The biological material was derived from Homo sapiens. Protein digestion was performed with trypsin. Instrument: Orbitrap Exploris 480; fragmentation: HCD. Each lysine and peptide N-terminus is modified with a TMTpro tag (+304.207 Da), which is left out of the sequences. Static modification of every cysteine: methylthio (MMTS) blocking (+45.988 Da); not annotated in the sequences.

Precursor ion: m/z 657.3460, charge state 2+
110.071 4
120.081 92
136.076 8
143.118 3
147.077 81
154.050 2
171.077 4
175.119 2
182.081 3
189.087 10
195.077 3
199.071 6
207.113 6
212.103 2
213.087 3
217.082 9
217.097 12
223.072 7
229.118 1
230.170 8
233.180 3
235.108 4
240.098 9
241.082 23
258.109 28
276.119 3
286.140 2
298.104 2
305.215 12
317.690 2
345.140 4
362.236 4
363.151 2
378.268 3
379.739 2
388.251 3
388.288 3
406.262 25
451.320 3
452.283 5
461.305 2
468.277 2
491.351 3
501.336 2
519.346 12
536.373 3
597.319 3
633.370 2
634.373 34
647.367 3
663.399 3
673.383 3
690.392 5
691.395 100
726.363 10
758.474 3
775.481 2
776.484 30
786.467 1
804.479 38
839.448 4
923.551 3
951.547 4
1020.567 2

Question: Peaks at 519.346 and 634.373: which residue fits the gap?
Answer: With a residue mass of 115.027, aspartate (D) matches the gap of 115.027.

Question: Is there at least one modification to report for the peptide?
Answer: No, there is none to report.

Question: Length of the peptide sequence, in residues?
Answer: 9 residues.

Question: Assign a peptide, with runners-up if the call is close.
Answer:
1) TLDGIFSEQ | near certain, 99%

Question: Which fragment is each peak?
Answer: y1 +Q 147.077; y2 +E 276.119; y3 +S 363.151; b1 +T 406.262; b2 +L 519.346; b3 +D 634.373; b4 +G 691.395; b5 +I 804.479; b6 +F 951.547; y2-H2O 258.109; y3-H2O 345.140; b2-H2O 501.336; b4-H2O 673.383; b5-H2O 786.467; b7-H2O 1020.567; a1 378.268; a2 491.351; a4 663.399; a5 776.484; a6 923.551; internal-SE-CO 189.087; internal-SE-H2O 199.071; internal-FS-CO 207.113; internal-SE 217.082; internal-FS-H2O 217.097; internal-LD 229.118; internal-FS 235.108; internal-LDG 286.140; immonium F 120.081; whole tag 305.215

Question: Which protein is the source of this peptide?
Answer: Protein RCC2 (RCC2, Q9P258), residues 480 to 488.